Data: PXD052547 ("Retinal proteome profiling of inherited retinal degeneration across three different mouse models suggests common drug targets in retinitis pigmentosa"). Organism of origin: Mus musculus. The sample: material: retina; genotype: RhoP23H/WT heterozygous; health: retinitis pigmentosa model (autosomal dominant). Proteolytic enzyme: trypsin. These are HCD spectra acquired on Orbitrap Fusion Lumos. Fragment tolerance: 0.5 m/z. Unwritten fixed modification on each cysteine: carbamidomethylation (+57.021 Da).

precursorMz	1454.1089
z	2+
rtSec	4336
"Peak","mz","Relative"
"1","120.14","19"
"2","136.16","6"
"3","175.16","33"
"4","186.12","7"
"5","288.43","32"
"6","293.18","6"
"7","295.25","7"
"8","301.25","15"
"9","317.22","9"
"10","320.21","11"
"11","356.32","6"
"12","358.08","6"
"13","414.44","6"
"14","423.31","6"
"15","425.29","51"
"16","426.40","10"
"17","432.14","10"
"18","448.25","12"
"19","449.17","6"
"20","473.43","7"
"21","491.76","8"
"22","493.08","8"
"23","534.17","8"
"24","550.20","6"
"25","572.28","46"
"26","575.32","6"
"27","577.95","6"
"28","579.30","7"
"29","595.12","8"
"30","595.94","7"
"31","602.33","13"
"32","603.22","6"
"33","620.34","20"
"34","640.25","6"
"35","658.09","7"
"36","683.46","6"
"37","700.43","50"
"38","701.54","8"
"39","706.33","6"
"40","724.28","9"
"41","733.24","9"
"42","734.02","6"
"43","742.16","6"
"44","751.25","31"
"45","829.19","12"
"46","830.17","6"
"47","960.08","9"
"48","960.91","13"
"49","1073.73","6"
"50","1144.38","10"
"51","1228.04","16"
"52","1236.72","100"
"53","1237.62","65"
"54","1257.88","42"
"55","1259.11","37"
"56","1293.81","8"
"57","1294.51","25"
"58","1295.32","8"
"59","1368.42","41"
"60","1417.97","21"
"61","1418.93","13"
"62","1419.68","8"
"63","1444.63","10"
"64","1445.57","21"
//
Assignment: GDFN(deam)GQMYETTEDCPSIMEQFHLR isolated at M+1
Estimated probability: 85%
Modified residues: deamidation on N4
Formula: C123H180N32O44S3
Explained intensity: 58%
Species: Mus musculus
Ion assignments: 120.14 = imm. F; 136.16 = imm. Y; 175.16 = y1; 288.43 = y2; 320.21 = b3; 425.29 = y3; 426.40 = y3 M+1; 572.28 = y4; 602.33 = b6-H2O; 620.34 = b6; 683.46 = y5-NH3; 700.43 = y5; 701.54 = y5 M+1; 733.24 = b7-H2O; 751.25 = b7; 1073.73 = y8; 1144.38 = b10; 1236.72 = y20^2+; 1257.88 = y10; 1294.51 = y21^2+; 1417.97 = y11; 1418.93 = y11 M+1; 1444.63 = parent-H2O^2+; 1445.57 = parent-NH3^2+